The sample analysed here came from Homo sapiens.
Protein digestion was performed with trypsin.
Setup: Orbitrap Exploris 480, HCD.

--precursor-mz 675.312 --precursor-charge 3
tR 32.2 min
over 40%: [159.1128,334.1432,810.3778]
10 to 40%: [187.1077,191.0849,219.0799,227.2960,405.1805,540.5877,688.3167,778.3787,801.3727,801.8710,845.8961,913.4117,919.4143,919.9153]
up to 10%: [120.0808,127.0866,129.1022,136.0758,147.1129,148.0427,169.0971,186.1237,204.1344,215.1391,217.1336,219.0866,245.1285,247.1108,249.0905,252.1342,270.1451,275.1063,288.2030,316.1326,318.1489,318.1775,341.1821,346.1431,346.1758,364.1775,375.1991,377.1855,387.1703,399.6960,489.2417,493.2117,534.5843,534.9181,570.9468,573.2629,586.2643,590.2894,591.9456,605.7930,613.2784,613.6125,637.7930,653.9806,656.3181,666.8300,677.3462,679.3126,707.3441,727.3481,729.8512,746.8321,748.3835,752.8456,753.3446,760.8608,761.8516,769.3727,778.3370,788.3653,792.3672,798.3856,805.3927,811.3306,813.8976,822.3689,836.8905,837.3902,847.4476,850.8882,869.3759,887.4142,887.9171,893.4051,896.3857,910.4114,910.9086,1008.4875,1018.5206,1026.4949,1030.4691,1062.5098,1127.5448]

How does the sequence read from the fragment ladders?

The precursor, m/z 675.312 with charge state 3+, has neutral mass 2022.914 Da.

We read the y series from the C-terminus, starting from water plus a proton (19.018):
y1 147.1129: +128.0951 = K
y2 204.1344: +57.0215 = G
y3 318.1775: +114.0431 = N
y4 375.1991: +57.0216 = G
y5 489.2417: +114.0426 = N
y6 590.2894: +101.0477 = T
y7 727.3481: +137.0587 = H
y8 798.3856: +71.0375 = A
y9 913.4117: +115.0261 = D
y10 1026.4949: +113.0832 = L/I
y11 1127.5448: +101.0499 = T
Final y -> MH+: 896.38 = a gap of unknown composition

b series, N-terminal end first, starting from the mass of a proton (1.007):
b2 187.1077: +186.1004 = possibly S + V (order not shown)
b3 334.1432: +147.0355 = M(+15.99)
b4 405.1805: +71.0373 = A

Between the cleavages of b 405.1805 and y 1127.5448, by the precursor mass: 492.20 = a gap of unknown composition

Putting the steps together: <186.1004>M(+15.99)A<492.20>TLDAHTNGNGK. This is not a full sequence. Mass does not tell L from I, so L stands for either.

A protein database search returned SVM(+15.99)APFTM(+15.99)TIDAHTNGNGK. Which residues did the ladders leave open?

SV accounts for the 186.1004 gap (calc. 186.100).
PFTM(+15.99) accounts for the 492.20 gap (calc. 492.204).
Whole peptide: calculated 2022.914 Da, measured 2022.914.

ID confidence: 99%
Ion assignments: 810.3778 is y15++; 159.1128 is a2; 334.1432 is b3; 191.0849 is int. M(+15.99)A-CO; 845.8961 is y16++; 187.1077 is b2; 219.0799 is int. M(+15.99)A; 801.8710 is y15-NH3++; 778.3787 is y15-CH4SO++; 919.9153 is y17++ 13C; 913.4117 is y9; 801.3727 is y15-H2O++; 919.4143 is y17++; 688.3167 is y13++; 405.1805 is b4; 761.8516 is y14++; 590.2894 is y6; 798.3856 is y8; 1026.4949 is y10; 217.1336 is int. PF-CO; 1127.5448 is y11; 727.3481 is y7; 613.6125 is y17+++ 13C; 653.9806 is parent-CH4SO+++; 887.9171 is y17-CH4SO++ 13C; 245.1285 is int. PF; 887.4142 is y17-CH4SO++; 613.2784 is y17+++; 813.8976 is y16-CH4SO++; 656.3181 is y13-CH4SO++; 837.3902 is y16-NH3++; 489.2417 is y5; 204.1344 is y2; 346.1758 is int. PFT; 836.8905 is y16-H2O++; 375.1991 is y4; 120.0808 is F immonium; 270.1451 is b3-CH4SO; 493.2117 is int. PFTM(+15.99); 387.1703 is b4-H2O; 637.7930 is y12++; 399.6960 is y8++; 129.1022 is y1-H2O; 679.3126 is y13-H2O++; 896.3857 is y9-NH3; 910.9086 is b17++; 247.1108 is int. VM(+15.99); 753.3446 is y14-NH3++; 377.1855 is a4; 752.8456 is y14-H2O++; 910.4114 is y17-H2O++; 169.0971 is b2-H2O; 316.1326 is b3-H2O; 147.1129 is y1; 186.1237 is y2-H2O; 729.8512 is y14-CH4SO++; 318.1489 is int. VM(+15.99)A; 364.1775 is y7++; 341.1821 is b4-CH4SO; 1008.4875 is y10-H2O; 249.0905 is int. TM(+15.99); 318.1775 is y3; 605.7930 is y12-CH4SO++; 707.3441 is int. PFTM(+15.99)TI; 573.2629 is y6-NH3; 215.1391 is int. TI